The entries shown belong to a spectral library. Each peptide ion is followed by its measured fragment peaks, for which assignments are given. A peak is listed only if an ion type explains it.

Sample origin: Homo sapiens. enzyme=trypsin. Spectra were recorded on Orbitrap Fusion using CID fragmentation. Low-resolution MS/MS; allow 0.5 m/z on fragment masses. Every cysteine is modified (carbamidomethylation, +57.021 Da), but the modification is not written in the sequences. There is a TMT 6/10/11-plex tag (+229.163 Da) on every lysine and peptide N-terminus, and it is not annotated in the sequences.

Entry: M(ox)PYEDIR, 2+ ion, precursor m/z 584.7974
#1 mz = 288.25; rel_int = 100; id = y2
#2 mz = 377.25; rel_int = 5; id = b1
#3 mz = 403.30; rel_int = 2; id = y3
#4 mz = 575.94; rel_int = 17; id = parent-H2O++
#5 mz = 792.22; rel_int = 5; id = y6
#6 mz = 881.46; rel_int = 96; id = b5
Posterior probability: 95%

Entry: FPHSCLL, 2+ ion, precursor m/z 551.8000
#1 mz = 306.36; rel_int = 8; id = y5-H2O++
#2 mz = 349.85; rel_int = 15; id = b4++
#3 mz = 429.90; rel_int = 100; id = b5++
#4 mz = 486.41; rel_int = 97; id = b6++
#5 mz = 543.04; rel_int = 36; id = parent-H2O++
#6 mz = 611.50; rel_int = 32; id = b3
#7 mz = 698.44; rel_int = 16; id = b4
Posterior probability: 90%